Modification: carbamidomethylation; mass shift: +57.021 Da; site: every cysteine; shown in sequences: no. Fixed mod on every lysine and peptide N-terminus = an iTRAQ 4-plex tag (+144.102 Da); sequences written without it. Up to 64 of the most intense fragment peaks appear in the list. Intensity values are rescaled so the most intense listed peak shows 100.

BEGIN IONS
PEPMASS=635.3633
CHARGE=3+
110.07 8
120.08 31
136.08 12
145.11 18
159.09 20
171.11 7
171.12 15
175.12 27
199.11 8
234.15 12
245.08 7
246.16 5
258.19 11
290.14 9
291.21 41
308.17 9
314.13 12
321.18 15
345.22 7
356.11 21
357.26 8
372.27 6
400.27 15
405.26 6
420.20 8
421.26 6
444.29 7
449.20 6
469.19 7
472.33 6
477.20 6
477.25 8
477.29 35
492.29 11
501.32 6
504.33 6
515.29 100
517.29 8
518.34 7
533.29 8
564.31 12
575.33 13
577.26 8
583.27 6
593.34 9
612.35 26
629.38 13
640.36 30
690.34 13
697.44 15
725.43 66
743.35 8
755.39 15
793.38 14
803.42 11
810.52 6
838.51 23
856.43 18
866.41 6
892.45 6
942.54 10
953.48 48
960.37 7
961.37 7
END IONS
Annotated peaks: imm. Y at 136.08 | cleaved tag at 145.11 | imm. W at 159.09 | int(PT-CO) at 171.11 | int(PT) at 199.11 | y1 at 291.21 | int(PTD) at 314.13 | a3 at 372.27 | b3 at 400.27 | int(PTDY) at 477.20 | y6(2+) at 477.25 | y2 at 477.29 | b4 at 515.29 | b5 at 612.35 | y3 at 640.36 | a6 at 697.44 | b6 at 725.43 | y4 at 755.39 | a7 at 810.52 | b7 at 838.51 | y5 at 856.43 | y6 at 953.48
Proposed sequence: VGVDPLIIPTDYWK, probability 0.99
Mods: only the fixed ones | Bonds covered: 11 of 13 | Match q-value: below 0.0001 | Source protein: Xaa-Pro aminopeptidase 1 (Xpnpep1, Q6P1B1) | Location: 117-130 | Measured neutral mass: 1903.068 Da

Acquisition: The sample originates from Mus musculus. The sample: material: sperm; itraq mix: Cmtm4 knockout and wild type. Proteins were digested with trypsin. Instrument for these spectra: Q Exactive.